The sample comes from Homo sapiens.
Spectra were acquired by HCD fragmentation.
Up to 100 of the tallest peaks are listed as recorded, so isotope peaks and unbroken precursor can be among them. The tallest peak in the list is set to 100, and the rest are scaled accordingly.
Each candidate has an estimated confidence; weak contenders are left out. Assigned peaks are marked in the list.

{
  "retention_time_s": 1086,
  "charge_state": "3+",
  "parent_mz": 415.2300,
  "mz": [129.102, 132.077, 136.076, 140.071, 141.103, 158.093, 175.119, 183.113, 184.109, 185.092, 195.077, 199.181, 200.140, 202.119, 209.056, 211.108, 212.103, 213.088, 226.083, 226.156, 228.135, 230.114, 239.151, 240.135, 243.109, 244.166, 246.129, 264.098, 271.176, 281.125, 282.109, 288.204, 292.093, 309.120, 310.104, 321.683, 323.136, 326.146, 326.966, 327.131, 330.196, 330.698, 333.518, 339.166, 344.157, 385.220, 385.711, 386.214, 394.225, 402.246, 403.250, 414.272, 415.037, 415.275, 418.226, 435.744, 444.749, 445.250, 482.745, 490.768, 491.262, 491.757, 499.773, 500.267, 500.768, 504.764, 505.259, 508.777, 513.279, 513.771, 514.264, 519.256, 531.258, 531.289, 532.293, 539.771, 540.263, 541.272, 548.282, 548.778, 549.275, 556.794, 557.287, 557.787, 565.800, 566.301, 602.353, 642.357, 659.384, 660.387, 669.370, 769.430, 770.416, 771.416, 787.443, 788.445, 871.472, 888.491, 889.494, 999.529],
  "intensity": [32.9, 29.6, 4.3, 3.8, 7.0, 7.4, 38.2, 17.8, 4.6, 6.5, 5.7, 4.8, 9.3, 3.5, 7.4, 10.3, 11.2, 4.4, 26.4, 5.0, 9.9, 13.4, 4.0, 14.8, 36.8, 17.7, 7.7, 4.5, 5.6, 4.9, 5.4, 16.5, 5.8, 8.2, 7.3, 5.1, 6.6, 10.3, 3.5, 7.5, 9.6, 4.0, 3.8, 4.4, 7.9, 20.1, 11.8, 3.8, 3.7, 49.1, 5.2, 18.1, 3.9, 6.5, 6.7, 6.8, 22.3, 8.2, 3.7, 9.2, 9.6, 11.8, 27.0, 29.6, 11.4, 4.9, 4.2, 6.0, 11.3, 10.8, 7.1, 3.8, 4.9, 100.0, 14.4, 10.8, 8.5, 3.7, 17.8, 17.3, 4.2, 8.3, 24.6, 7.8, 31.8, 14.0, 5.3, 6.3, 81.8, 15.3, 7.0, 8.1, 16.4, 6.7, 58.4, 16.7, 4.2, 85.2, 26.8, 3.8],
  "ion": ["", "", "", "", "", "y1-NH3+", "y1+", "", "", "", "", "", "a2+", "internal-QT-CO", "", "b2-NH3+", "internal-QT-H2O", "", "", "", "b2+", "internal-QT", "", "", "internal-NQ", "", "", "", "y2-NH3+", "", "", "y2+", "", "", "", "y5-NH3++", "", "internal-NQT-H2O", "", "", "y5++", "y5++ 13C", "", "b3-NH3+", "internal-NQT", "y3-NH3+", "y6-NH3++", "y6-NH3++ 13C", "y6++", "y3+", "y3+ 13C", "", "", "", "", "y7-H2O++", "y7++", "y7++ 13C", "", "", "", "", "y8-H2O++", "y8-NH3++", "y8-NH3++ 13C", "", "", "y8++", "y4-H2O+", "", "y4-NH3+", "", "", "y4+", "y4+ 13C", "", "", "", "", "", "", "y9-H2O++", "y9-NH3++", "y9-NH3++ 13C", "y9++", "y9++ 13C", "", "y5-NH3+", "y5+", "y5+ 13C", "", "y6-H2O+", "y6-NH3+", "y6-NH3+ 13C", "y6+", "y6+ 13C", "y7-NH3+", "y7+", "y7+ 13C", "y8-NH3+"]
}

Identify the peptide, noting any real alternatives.
INQTQKENLR, probability 0.99

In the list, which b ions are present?
b2.